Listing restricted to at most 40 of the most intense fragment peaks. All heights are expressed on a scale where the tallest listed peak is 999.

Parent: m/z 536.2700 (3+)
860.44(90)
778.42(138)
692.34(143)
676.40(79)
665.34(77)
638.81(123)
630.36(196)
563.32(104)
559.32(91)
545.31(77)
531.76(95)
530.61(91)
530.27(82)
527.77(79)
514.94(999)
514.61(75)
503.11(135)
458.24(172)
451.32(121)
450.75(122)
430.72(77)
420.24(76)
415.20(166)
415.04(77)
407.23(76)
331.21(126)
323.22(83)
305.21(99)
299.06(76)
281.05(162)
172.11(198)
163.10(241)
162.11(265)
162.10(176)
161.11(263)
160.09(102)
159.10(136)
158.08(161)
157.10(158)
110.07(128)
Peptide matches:
  (+304.21)-DGTSIHM(+15.99)VDVGR | 90%
PTMs: an iTRAQ 8-plex tag on the N-terminus and oxidation on M7 | Calculated mass: 1605.8088 Da | Precursor mass error: -12.8 ppm | Explained intensity: 44% | Cleavages seen: 6 of 11 | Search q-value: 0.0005 | Source protein: Molybdopterin cofactor biosynthesis C (MoaC) domain-containing protein (PTTT1_LOCUS42948, A0A8J9SDQ7) | Species: Phaeodactylum tricornutum | Observed mass: 1605.788 Da
Ion assignments: 331.21 (y_3); 545.31 (y_5); 692.34 (y_6); 415.20 (y_7²⁺); 420.24 (b_1); 665.34 (b_4); 778.42 (b_5); 458.24 (b_6²⁺); 531.76 (b_7²⁺); 638.81 (b_9²⁺); 514.94 (parent-CH4SO³⁺); 530.27 (parent-H2O³⁺); 110.07 (immonium H); 305.21 (cleaved tag); 530.61 (parent-H2O³⁺+i)

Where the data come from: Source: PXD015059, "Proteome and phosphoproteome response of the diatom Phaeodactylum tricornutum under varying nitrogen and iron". The specimen is from Phaeodactylum tricornutum. Conditions of this sample: material: cells. The digest was prepared with trypsin. The measurements were made on LTQ Orbitrap Velos.